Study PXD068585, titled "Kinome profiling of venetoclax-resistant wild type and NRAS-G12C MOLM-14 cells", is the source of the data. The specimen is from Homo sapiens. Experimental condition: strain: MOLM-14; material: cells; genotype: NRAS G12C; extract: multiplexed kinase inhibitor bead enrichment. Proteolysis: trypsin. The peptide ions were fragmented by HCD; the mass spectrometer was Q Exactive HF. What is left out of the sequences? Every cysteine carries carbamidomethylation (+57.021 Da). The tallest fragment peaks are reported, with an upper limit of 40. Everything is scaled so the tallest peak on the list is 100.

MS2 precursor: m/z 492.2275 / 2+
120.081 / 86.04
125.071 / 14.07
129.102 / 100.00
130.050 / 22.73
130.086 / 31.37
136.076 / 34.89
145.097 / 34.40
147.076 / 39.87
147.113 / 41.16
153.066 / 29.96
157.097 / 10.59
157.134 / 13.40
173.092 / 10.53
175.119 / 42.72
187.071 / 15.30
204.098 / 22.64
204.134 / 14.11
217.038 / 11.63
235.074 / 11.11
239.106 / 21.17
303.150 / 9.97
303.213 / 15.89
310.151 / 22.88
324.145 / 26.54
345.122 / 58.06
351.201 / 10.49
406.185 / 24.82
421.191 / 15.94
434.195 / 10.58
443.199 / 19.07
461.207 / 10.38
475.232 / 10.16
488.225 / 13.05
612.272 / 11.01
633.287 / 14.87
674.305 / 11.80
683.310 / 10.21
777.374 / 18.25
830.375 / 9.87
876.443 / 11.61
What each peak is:
147.076 → y1
204.098 → y2
488.225 → y4
674.305 → y5
406.185 → y6(2+)
173.092 → b2
310.151 → b3
633.287 → b5
130.050 → y1-17
187.071 → y2-17
145.097 → a2
461.207 → internal-HWH
120.081 → imm F
Proposed sequence: TAHWHFGQ
ID confidence: secure
Precursor error: -0.5 ppm
Organism: Homo sapiens
Cleavage: one end was not made by the enzyme
Stretches of unproven order: T1-A2